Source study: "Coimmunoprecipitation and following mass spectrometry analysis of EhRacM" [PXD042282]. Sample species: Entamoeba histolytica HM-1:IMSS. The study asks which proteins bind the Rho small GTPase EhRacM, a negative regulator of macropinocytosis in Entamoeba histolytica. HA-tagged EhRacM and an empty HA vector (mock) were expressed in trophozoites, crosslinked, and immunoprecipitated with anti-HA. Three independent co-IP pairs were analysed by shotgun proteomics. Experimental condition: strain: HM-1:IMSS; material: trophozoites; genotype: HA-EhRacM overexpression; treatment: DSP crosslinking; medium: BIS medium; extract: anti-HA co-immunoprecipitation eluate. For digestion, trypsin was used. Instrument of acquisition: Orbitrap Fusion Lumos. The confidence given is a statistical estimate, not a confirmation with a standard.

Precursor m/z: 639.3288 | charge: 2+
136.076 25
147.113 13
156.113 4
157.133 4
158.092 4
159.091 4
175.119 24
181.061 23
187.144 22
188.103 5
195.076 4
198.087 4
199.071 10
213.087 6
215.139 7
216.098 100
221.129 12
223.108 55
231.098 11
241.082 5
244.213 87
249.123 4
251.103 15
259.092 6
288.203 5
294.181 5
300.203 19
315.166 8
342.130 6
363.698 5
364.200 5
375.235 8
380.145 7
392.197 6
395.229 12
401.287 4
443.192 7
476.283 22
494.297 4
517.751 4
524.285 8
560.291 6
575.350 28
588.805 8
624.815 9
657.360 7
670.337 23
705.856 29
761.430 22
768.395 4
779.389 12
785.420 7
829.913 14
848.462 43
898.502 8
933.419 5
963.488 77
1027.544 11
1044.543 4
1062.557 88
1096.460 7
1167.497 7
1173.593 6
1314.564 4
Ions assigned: 175.119 (y1 +R), 288.203 (y2 +L), 375.235 (y3 +S), 476.283 (y4 +T), 575.350 (y5 +V), 761.430 (y6 +W), 848.462 (y7 +S), 963.488 (y8 +D), 1062.557 (y9 +V), 216.098 (b2 +SQ), 315.166 (b3 +V), 158.092 (y1-NH3), 1044.543 (y9-H2O), 1173.593 (y10-NH3), 198.087 (b2-H2O), 199.071 (b2-NH3), 188.103 (a2), 159.091 (imm(W))
Leading candidate: SQVDSWVTSLR
Assignment confidence: confident
Mods: none
Elemental formula: C55H88N16O19
Theoretical neutral mass: 1276.6412 Da
Error: +1.5 ppm
Intensity explained: 45%
Bonds covered: 9 of 10
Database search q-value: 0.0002
Protein: Ras-GAP domain-containing protein (EHI_151460, C4LSI8)
Protein positions: 257-267
Taxon: Entamoeba histolytica
Residues whose order the peaks leave open: S1-Q2